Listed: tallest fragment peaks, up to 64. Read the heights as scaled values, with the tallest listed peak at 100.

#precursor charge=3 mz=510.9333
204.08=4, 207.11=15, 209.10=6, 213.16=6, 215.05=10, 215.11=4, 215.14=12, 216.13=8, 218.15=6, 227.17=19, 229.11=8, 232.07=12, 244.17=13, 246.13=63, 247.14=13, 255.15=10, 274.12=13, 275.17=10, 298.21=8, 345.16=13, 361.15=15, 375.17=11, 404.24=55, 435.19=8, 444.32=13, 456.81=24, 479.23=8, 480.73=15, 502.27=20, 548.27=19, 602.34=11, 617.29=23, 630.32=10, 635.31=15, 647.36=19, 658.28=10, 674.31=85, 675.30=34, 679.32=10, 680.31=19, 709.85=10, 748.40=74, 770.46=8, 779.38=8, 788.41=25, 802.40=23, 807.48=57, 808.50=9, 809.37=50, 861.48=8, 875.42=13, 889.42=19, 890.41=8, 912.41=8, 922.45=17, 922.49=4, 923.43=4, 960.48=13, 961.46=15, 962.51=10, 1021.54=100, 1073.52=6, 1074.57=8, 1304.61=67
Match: LLAC(+57.02)IASKPGQC(+57.02)GR 0.90
Molecular formula: C63H111N21O19S2
Calculated mass: 1529.7807 Da
Bonds covered: 6 of 13
Residues the ladder does not order: C4-I5, P9-R14
Fragment matches:
204.08=4 = unassigned, 207.11=15 = unassigned, 209.10=6 = unassigned, 213.16=6 = unassigned, 215.05=10 = unassigned, 215.11=4 = unassigned, 215.14=12 = unassigned, 216.13=8 = unassigned, 218.15=6 = unassigned, 227.17=19 = b2+, 229.11=8 = unassigned, 232.07=12 = unassigned, 244.17=13 = unassigned, 246.13=63 = unassigned, 247.14=13 = unassigned, 255.15=10 = unassigned, 274.12=13 = unassigned, 275.17=10 = unassigned, 298.21=8 = b3+, 345.16=13 = int. LAC(+57.02), 361.15=15 = unassigned, 375.17=11 = unassigned, 404.24=55 = unassigned, 435.19=8 = unassigned, 444.32=13 = unassigned, 456.81=24 = unassigned, 479.23=8 = unassigned, 480.73=15 = unassigned, 502.27=20 = unassigned, 548.27=19 = unassigned, 602.34=11 = unassigned, 617.29=23 = y11++, 630.32=10 = unassigned, 635.31=15 = unassigned, 647.36=19 = unassigned, 658.28=10 = unassigned, 674.31=85 = y6+, 675.30=34 = unassigned, 679.32=10 = unassigned, 680.31=19 = unassigned, 709.85=10 = unassigned, 748.40=74 = unassigned, 770.46=8 = unassigned, 779.38=8 = unassigned, 788.41=25 = unassigned, 802.40=23 = y7+, 807.48=57 = unassigned, 808.50=9 = unassigned, 809.37=50 = unassigned, 861.48=8 = unassigned, 875.42=13 = unassigned, 889.42=19 = y8+, 890.41=8 = unassigned, 912.41=8 = unassigned, 922.45=17 = unassigned, 922.49=4 = unassigned, 923.43=4 = unassigned, 960.48=13 = y9+, 961.46=15 = unassigned, 962.51=10 = unassigned, 1021.54=100 = unassigned, 1073.52=6 = unassigned, 1074.57=8 = unassigned, 1304.61=67 = y12+

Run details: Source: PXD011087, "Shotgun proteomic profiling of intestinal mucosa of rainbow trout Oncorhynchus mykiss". The sample analysed here came from Oncorhynchus mykiss. Sample details: material: posterior intestinal mucosa; treatment: mock exposure (sterile tryptic soya broth); time: 3 days post exposure; extract: FASP tryptic digest. The digest was prepared with trypsin. The experiment used TripleTOF 5600 as its mass spectrometer.